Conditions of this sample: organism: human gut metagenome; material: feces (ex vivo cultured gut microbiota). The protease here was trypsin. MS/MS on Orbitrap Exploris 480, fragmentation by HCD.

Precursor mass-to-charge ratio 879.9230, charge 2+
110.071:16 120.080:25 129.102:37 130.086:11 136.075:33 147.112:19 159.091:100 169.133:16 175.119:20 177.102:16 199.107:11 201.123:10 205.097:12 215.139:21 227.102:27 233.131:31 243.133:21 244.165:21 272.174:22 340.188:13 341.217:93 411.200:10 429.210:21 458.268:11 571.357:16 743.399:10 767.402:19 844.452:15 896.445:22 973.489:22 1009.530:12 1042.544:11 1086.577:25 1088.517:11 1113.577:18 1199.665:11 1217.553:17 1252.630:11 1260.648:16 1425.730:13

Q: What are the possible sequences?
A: {"ELWIEEGDFAEVPPK": "90%"}

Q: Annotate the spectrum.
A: immonium F 120.080, y1-H2O 129.102, y1-NH3 130.086, y1 147.112, immonium W 159.091, a2 215.139, b2 243.133, y2 244.165, y3 341.217, b3-H2O 411.200, b3 429.210, y10 1088.517, y11 1217.553
Likely co-fragmented peptide: GFEPELLETGDLPSVR, 2+, precursor 879.95. Ions: y1 175.119, b2 205.097, y4 458.268, y5 571.357, y7 743.399, y8 844.452, y9 973.489, y10 1086.577, y11 1199.665